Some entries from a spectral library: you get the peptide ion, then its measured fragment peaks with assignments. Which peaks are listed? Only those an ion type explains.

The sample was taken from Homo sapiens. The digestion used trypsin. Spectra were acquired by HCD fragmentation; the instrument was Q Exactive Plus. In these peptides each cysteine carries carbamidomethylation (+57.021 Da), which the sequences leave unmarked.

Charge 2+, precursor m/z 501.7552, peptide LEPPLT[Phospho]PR
175.12 18 y1
215.14 48 a2
243.13 22 b2
272.17 100 y2
283.18 11 y5-H3PO4^2
331.70 47 y6-H3PO4^2
332.16 40 y5^2
380.69 78 y6^2
565.34 28 y5-H3PO4
662.40 41 y6-H3PO4
663.32 24 y5
760.38 17 y6
Certainty: very strong, 99%

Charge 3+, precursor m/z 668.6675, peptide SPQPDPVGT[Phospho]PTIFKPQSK
101.07 100 Q immonium
120.08 10 F immonium
129.10 29 y1-H2O
157.10 45 a2
169.13 45 int PV-CO
185.09 41 b2
197.13 26 int PV
198.12 8 int PQ-CO
213.09 21 int PD
226.12 42 int PQ
234.14 14 y2
295.14 10 b3-H2O
310.14 12 int PDP
313.15 26 b3
459.26 84 y4
523.31 31 y9^2
525.23 10 b5
564.82 11 y10-H3PO4^2
587.35 19 y5
593.33 39 y11-H3PO4^2
691.40 64 y13-H3PO4^2
734.42 37 y6
740.39 20 y13^2
748.91 10 y14-H3PO4^2
797.43 41 y15-H3PO4^2
847.51 12 y7
861.41 14 b9-H3PO4
948.55 12 y8
1045.60 26 y9
1185.66 15 y11-H3PO4
Certainty: very strong, 99%

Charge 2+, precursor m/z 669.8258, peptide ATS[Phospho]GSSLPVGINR
145.10 5 a2
173.09 5 b2
175.12 6 y1
272.14 2 y2-NH3
289.16 9 y2
299.14 3 b4-H3PO4
328.20 7 y6^2
459.27 15 y4
534.79 8 y11-H3PO4^2
558.34 3 y5
638.36 4 y6-NH3
655.39 100 y6
768.47 12 y7
855.50 19 y8
942.54 7 y9
999.56 7 y10
1068.57 6 y11-H3PO4
Certainty: very strong, 99%

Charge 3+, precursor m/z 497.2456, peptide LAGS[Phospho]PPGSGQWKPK
129.10 100 y1-H2O
130.09 25 y1-NH3
147.11 30 y1
157.13 37 a2
159.09 28 W immonium
185.13 24 b2
226.16 21 y2-H2O
244.17 42 y2
444.24 17 y8^2
492.76 16 y9^2
541.30 43 y10^2
575.80 15 y11-H3PO4^2
604.31 19 y12-H3PO4^2
984.52 35 y9
Certainty: very strong, 99%